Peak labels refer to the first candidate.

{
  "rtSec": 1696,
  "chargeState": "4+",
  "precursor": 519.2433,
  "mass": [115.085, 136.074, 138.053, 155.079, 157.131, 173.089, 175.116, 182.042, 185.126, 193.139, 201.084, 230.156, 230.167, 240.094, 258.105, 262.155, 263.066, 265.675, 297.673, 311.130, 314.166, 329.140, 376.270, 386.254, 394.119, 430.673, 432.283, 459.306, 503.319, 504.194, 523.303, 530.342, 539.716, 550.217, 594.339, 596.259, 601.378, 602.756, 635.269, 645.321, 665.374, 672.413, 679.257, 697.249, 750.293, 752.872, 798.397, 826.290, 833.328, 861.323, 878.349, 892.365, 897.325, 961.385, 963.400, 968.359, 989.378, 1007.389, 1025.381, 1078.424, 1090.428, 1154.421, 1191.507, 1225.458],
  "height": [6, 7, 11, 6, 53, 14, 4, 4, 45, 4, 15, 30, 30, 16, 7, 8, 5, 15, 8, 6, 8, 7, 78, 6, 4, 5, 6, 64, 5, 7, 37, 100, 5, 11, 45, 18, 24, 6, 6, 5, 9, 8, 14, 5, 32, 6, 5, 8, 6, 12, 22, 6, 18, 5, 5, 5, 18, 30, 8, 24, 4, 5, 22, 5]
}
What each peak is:
y1 376.270
y2 523.303
y2++ 262.155
y3 594.339
y3++ 297.673
b2 185.126
b3 314.166
b7 798.397
b10 1191.507
b10++ 596.259
y2-CH4SO 459.306
y2-CH4SO++ 230.156
y3-CH4SO 530.342
y3-CH4SO++ 265.675
a2 157.131
internal-AEQ-H2O 311.130
internal-AEQ 329.140
internal-YDD 394.119
internal-RYDD 550.217
immonium Y 136.074
cleaved tag 230.167
ID: LAEQAERYDDMASAM[Oxidation]K[TMT6plex]
How sure: probable
Modified residues: oxidation on M15 and a TMT 6/10/11-plex tag on K16; Molecular formula: C83[13C]4H141N22[15N]O31S2; Monoisotopic mass: 2072.9710 Da; Precursor error: -12.9 ppm; From protein: 14-3-3 protein eta (Ywhah, P68510); Location: 13-28; Species: Mus musculus; Precursor neutral mass: 2072.944 Da

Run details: The biological material was derived from Mus musculus. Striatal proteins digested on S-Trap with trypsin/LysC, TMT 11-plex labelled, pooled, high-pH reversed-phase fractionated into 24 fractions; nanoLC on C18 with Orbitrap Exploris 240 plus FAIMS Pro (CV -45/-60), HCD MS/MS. Sample conditions: run type: fraction series; material: striatum; mixed conditions: vehicle + L-dopa and sitagliptin + L-dopa; fraction: fraction 01. The peptides result from digestion with trypsin. Precursors were fragmented using HCD; instrument: Orbitrap Exploris 240.